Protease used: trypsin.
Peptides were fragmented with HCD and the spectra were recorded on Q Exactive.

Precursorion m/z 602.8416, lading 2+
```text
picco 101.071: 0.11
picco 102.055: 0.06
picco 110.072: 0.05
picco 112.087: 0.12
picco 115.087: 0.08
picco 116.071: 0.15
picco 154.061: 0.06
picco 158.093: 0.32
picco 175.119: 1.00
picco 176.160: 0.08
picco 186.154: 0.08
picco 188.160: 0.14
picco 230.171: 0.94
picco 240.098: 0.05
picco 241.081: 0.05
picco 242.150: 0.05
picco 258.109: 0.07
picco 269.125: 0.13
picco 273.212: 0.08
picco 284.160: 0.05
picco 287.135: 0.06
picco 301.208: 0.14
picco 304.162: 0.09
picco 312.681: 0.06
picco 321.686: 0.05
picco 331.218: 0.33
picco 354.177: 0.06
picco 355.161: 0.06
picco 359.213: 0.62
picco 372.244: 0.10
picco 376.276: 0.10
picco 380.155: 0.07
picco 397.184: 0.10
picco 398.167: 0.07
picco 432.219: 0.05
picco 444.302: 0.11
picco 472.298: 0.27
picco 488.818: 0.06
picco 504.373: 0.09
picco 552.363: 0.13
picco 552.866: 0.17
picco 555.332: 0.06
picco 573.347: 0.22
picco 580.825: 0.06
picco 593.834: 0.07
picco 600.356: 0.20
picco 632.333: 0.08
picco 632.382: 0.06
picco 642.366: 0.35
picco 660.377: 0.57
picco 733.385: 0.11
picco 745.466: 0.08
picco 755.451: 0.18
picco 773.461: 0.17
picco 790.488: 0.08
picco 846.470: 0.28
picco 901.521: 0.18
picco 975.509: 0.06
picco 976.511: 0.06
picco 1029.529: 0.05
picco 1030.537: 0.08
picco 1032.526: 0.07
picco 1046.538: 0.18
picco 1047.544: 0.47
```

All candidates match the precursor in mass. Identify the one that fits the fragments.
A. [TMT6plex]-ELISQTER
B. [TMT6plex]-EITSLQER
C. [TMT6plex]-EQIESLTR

Selected: B, [TMT6plex]-EITSLQER. The b and y ion matches total 7 for A, 12 for B and 4 for C.

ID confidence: 0.99
Fragment annotation: y1 = 175.119, y2 = 304.162, y3 = 432.219, y5 = 632.333, y6 = 733.385, y7 = 846.470, b1 = 359.213, b2 = 472.298, b3 = 573.347, b4 = 660.377, b5 = 773.461, b6 = 901.521, y1-NH3 = 158.093, y2-NH3 = 287.135, b3-H2O = 555.332, b4-H2O = 642.366, b5-H2O = 755.451, a1 = 331.218, a2 = 444.302, a4 = 632.382, a5 = 745.466, p-H2O++ = 593.834, int QE-H2O = 240.098, int LQ = 242.150, int QE = 258.109, Imm-Q = 101.071, Imm-E = 102.055, Imm-R-NH3 = 112.087, intact tag = 230.171